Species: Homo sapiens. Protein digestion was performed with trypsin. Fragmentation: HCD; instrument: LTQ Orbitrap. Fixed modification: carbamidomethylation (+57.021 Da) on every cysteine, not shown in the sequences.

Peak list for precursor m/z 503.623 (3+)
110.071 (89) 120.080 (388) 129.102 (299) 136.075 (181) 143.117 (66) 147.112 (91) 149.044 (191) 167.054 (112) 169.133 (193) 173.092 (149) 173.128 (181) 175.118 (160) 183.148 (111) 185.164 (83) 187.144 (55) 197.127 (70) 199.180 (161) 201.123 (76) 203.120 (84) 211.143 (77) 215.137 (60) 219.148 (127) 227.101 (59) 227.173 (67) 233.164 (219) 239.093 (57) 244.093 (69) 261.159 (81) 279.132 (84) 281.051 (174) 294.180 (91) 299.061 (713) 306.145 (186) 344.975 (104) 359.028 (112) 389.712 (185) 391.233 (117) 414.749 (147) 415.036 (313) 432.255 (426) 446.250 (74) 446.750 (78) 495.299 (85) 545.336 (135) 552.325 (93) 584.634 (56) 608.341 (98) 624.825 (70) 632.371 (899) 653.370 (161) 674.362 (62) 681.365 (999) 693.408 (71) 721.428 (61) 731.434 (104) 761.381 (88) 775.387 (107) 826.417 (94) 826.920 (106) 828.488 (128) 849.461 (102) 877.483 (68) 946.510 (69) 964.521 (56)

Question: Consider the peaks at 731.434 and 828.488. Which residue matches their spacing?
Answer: They sit 97.054 apart, and that matches proline (P) (residue mass 97.053).

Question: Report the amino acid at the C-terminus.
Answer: It is arginine (R).

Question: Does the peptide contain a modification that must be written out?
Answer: The answer is no.

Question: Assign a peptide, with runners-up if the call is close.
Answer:
  RPLAGGEPVSLGSLR (almost certain)

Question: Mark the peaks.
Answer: 681.365 = b7, 632.371 = y6, 432.255 = y4, 389.712 = b8²⁺, 653.370 = a7, 175.118 = y1, 414.749 = y8²⁺, 545.336 = y5, 828.488 = y8, 731.434 = y7, 552.325 = b6, 761.381 = b8-NH3, 495.299 = b5, 244.093 = internal GGE, 946.510 = b10-H2O, 877.483 = b9, 964.521 = b10

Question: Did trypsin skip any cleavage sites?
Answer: No.